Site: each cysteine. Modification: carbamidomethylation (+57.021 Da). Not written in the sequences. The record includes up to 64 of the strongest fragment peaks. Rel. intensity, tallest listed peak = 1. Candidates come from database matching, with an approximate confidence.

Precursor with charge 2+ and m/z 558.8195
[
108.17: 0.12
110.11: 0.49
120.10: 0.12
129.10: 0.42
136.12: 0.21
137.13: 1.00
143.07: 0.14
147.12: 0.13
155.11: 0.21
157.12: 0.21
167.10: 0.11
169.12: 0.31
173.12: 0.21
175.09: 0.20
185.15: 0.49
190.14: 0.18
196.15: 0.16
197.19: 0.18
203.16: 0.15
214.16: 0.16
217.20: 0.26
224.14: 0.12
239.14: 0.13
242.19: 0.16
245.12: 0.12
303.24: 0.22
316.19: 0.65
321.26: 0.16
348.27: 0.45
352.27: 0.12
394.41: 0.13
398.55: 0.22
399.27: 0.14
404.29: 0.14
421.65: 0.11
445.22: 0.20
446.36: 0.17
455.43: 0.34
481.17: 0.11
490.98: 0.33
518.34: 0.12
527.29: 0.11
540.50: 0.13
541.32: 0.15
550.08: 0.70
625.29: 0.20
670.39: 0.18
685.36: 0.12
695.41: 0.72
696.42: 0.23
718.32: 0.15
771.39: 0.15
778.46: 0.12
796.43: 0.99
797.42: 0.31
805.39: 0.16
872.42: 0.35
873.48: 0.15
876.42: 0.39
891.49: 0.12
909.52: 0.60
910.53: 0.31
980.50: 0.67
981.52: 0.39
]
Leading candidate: K[Label:13C(6)15N(2)]ALTHLEMR[Label:13C(6)15N(4)] (confidence 99%)
PTMs: a heavy SILAC label on K1 and a heavy SILAC label on R9 | Chemical formula: C35[13C]12H83N9[15N]6O13S | Monoisotopic mass: 1115.6240 Da | Precursor error: +0.4 ppm | Explained intensity: 53% | Bond coverage: 7 of 8 | From protein: Metastasis-associated protein MTA2 (MTA2, O94776) | Organism: Homo sapiens | Residues whose order the peaks leave open: H5-L6
Interpreted peaks:
185.15  y1
316.19  y2
445.22  y3
695.41  y5
348.27  y5²⁺
796.43  y6
909.52  y7
455.43  y7²⁺
980.50  y8
490.98  y8²⁺
321.26  b3
167.10  y1-H2O
778.46  y6-H2O
891.49  y7-H2O
190.14  b2-H2O
303.24  b3-H2O
404.29  b4-H2O
541.32  b5-H2O or y4-NH3
550.08  prec-H2O²⁺
110.11  immonium H
696.42  y5 iso1
797.42  y6 iso1
910.53  y7 iso1
981.52  y8 iso1

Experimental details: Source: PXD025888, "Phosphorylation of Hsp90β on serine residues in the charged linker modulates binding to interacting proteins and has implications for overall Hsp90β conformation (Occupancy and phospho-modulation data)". Source organism: Homo sapiens. Source instrument: Orbitrap Fusion. Fragment tolerance: 0.5 m/z.